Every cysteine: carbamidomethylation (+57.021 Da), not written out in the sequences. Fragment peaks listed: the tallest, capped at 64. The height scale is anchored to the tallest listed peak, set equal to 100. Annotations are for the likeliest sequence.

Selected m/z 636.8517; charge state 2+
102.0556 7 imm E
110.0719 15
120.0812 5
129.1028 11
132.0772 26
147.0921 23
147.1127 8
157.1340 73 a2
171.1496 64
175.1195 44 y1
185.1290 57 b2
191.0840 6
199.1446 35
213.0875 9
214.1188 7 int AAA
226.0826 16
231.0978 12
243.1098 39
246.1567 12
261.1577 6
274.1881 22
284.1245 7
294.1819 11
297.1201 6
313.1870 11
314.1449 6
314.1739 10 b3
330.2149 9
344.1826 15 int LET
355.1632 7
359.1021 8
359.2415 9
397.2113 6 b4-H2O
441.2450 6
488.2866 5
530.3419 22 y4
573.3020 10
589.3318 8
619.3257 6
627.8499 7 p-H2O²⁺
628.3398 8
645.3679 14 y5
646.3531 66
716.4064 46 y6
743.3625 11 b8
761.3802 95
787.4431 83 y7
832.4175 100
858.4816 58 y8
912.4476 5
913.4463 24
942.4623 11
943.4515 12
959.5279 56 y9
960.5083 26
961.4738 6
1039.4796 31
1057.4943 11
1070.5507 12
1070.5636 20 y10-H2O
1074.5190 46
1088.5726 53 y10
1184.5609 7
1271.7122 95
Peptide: ALETAAADNLKR
How sure: almost certain
Modified residues: none
Theoretical neutral mass: 1271.6834 Da
Error: +4.3 ppm
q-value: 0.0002
Protein match: NAD/NADP-dependent betaine aldehyde dehydrogenase (betB1, A0ABY3Z0Z9)
Protein positions: 244-255
Measured neutral mass: 1271.689 Da
Order not fixed by the main ion series: A1-L2, N9-K11

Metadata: The biological source of the sample is Streptomyces rimosus subsp. rimosus. Experimental condition: material: cells. The digest was prepared with trypsin. The peptides were measured on Q Exactive HF. Fragment peaks have been charge-reduced to 1+ wherever their charge could be determined.